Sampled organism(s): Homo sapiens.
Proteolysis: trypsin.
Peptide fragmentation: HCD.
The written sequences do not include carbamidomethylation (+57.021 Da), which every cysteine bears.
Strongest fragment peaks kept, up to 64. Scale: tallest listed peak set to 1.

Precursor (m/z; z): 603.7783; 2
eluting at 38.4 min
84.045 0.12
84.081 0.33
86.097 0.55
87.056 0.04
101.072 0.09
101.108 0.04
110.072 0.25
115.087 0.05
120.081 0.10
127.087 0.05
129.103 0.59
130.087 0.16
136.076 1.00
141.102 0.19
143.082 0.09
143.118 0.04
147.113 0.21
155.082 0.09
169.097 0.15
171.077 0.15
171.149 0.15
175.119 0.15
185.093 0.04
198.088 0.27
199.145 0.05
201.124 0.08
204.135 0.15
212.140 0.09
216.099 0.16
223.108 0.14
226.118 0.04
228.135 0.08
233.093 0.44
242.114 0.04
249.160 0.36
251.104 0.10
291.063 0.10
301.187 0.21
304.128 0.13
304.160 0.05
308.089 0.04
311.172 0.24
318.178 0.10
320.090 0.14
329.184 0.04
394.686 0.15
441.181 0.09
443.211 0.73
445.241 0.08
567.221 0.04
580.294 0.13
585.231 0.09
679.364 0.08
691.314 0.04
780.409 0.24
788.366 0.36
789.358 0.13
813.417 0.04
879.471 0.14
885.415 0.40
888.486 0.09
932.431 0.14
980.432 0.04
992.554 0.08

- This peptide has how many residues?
  12 residues.

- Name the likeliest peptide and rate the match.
  YSAPPMDGSPGK, 0.99

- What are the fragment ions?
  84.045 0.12 ?
84.081 0.33 immonium K-NH3
86.097 0.55 ?
87.056 0.04 ?
101.072 0.09 ?
101.108 0.04 immonium K
110.072 0.25 ?
115.087 0.05 ?
120.081 0.10 ?
127.087 0.05 ?
129.103 0.59 y1-H2O
130.087 0.16 y1-NH3
136.076 1.00 immonium Y
141.102 0.19 ?
143.082 0.09 ?
143.118 0.04 ?
147.113 0.21 y1
155.082 0.09 ?
169.097 0.15 ?
171.077 0.15 ?
171.149 0.15 ?
175.119 0.15 ?
185.093 0.04 ?
198.088 0.27 ?
199.145 0.05 ?
201.124 0.08 ?
204.135 0.15 y2
212.140 0.09 ?
216.099 0.16 ?
223.108 0.14 a2
226.118 0.04 ?
228.135 0.08 ?
233.093 0.44 b2-H2O
242.114 0.04 internal-GSP
249.160 0.36 ?
251.104 0.10 b2
291.063 0.10 ?
301.187 0.21 y3
304.128 0.13 b3-H2O
304.160 0.05 ?
308.089 0.04 ?
311.172 0.24 ?
318.178 0.10 ?
320.090 0.14 ?
329.184 0.04 ?
394.686 0.15 y8++
441.181 0.09 internal-PPMD
443.211 0.73 y9++
445.241 0.08 y5
567.221 0.04 ?
580.294 0.13 ?
585.231 0.09 ?
679.364 0.08 ?
691.314 0.04 y7
780.409 0.24 ?
788.366 0.36 y8
789.358 0.13 ?
813.417 0.04 ?
879.471 0.14 ?
885.415 0.40 y9
888.486 0.09 ?
932.431 0.14 ?
980.432 0.04 ?
992.554 0.08 ?